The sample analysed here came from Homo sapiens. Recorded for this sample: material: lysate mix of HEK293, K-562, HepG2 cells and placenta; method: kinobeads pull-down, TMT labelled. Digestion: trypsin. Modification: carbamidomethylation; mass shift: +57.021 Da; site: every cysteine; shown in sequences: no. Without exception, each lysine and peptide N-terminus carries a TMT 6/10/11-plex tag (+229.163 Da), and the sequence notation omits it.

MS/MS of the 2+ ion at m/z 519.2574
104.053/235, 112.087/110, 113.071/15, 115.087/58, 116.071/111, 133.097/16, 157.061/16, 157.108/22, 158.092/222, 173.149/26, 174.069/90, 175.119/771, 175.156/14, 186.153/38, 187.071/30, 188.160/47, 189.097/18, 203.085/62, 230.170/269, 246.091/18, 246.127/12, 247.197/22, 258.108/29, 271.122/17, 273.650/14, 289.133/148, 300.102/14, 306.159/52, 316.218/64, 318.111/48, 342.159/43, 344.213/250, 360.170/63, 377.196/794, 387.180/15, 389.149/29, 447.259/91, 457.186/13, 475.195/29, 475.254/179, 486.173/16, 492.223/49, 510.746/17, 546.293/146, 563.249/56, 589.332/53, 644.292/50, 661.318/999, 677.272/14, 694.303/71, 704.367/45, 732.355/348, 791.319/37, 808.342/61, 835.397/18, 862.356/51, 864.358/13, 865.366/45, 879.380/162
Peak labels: {"y1 +R": 175.119, "y2 +M": 306.159, "y3 +A": 377.196, "y4 +D": 492.223, "y6 +MA": 694.303, "b1 +N": 344.213, "b2 +M": 475.254, "b3 +A": 546.293, "b4 +D": 661.318, "b5 +A": 732.355, "y1-18": 157.108, "y1-17": 158.092, "y2-17": 289.133, "y3-17": 360.170, "y4-17": 475.195, "y6-17": 677.272, "b4-17": 644.292, "a1": 316.218, "a2": 447.259, "precursor-17^2": 510.746, "int. AD": 187.071, "int. MA": 203.085, "int. ADA": 258.108, "int. MAD": 318.111, "int. MADA": 389.149, "M immonium": 104.053, "R-17 immonium": 112.087, "tag ion": 230.170}
Sequence: NMADAMR (prob. 99%)
Precursor mass error: +0.6 ppm | Bond coverage: 6 of 6 | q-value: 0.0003 | Protein: ATP-citrate synthase (ACLY, P53396) | Taxon: Homo sapiens | Neutral mass: 1036.500 Da